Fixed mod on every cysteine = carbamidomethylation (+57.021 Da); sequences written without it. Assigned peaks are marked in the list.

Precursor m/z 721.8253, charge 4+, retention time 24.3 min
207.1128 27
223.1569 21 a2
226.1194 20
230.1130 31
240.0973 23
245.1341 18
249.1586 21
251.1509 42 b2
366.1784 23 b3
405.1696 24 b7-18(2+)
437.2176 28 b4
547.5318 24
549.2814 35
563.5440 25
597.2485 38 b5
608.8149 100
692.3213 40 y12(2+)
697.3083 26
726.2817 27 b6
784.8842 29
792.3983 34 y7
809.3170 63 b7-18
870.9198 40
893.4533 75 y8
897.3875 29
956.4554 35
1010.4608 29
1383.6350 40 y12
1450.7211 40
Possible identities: {"HLDACETM(+15.99)GNATAICSDKTGTLTMNR": "good"}
Chemical formula: C113H190N36O44S4 | Theoretical neutral mass: 2883.2619 Da | Precursor error: +3.5 ppm | Share of listed intensity explained: 45% | Bond coverage: 8 of 25 | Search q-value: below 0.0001

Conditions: Species: Mus musculus. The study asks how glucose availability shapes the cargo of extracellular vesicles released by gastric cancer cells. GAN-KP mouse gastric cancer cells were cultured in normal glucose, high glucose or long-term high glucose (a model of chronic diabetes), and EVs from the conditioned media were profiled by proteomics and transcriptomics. Experimental condition: strain: GAN-KP gastric cancer cells; material: extracellular vesicles from conditioned medium. Protease used: trypsin. MS used: Q Exactive.